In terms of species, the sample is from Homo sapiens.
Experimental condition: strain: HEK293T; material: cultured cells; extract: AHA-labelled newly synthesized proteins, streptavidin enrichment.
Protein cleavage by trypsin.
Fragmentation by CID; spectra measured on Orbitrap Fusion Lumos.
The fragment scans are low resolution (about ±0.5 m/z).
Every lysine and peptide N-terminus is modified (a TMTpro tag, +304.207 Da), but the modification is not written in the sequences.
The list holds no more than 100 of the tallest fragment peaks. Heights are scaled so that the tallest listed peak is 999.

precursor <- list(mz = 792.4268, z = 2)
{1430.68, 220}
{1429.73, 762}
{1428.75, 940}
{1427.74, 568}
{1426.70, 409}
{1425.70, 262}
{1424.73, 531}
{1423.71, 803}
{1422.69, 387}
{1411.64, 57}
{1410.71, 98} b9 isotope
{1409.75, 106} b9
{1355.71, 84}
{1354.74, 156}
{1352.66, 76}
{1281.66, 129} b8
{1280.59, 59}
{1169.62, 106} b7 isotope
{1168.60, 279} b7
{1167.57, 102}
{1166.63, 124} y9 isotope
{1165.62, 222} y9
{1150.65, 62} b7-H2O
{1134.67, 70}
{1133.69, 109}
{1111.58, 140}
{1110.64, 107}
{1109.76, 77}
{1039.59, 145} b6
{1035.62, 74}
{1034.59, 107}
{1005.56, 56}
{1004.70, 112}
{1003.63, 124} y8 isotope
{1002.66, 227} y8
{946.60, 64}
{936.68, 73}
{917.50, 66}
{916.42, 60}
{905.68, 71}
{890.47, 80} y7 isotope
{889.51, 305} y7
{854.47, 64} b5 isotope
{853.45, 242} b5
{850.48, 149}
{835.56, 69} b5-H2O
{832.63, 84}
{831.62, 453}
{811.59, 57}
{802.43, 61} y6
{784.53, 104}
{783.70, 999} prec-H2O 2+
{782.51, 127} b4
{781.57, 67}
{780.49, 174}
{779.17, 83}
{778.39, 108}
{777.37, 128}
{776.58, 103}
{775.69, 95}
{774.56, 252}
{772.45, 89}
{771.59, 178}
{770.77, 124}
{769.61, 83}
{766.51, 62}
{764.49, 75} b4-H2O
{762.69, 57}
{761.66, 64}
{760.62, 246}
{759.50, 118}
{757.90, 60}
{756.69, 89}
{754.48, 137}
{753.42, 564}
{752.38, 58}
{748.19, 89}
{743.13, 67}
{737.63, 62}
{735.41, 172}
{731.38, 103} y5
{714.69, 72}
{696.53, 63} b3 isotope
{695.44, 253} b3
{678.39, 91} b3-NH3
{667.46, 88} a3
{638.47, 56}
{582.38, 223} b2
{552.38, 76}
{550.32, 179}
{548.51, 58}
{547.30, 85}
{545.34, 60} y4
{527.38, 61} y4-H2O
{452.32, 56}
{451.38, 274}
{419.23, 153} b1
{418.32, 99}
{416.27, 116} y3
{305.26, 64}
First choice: NYISAWELQR (very strong, 99%)
Formula: C66[13C]7H111N17[15N]2O20; Theoretical neutral mass: 1582.8428 Da; Error: -2.4 ppm; Share of listed intensity explained: 29%; Species: Homo sapiens; Residues the ladder does not order: none